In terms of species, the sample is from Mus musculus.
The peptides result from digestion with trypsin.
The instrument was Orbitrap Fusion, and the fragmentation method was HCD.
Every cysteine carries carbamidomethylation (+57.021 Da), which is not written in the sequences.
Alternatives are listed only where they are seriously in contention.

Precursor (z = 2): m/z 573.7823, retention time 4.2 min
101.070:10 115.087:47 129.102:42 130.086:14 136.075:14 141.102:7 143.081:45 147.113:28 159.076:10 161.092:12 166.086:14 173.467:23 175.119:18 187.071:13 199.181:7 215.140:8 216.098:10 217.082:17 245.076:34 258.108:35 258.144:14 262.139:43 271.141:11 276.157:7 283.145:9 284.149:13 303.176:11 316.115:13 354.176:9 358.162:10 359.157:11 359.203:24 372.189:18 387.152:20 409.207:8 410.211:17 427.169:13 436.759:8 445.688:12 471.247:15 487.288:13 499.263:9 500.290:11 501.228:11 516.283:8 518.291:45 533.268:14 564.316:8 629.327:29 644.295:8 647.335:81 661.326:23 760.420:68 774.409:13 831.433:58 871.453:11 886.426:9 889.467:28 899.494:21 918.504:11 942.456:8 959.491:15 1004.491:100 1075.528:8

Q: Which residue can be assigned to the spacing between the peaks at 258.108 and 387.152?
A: The observed gap, 129.044, agrees with the residue mass of glutamate (E), 129.043.

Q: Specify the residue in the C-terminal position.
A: That is lysine (K).

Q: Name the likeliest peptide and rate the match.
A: AADEIEK[GG]EK
Confidence: strong
Competing matches: -

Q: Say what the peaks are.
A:
| m/z | ion |
|---|---|
| 1004.491 | y7 |
| 647.335 | y4 |
| 760.420 | y5 |
| 115.087 | a2 |
| 143.081 | b2 |
| 518.291 | y3 |
| 129.102 | y1-H2O |
| 258.108 | b3 |
| 245.076 | int. DE |
| 629.327 | y4-H2O |
| 147.113 | y1 |
| 889.467 | y6 |
| 387.152 | b4 |
| 372.189 | int. EK[GG] |
| 217.082 | int. DE-CO |
| 130.086 | y1-NH3 |
| 258.144 | y2-H2O |
| 316.115 | int. ADE |
| 187.071 | int. AD |
| 359.157 | a4 |
| 501.228 | int. EK[GG]E |
| 871.453 | y6-H2O |
| 358.162 | int. DEI |
| 159.076 | int. AD-CO |
| 354.176 | int. EK[GG]-H2O |
| 1075.528 | y8 |
| 276.157 | y2 |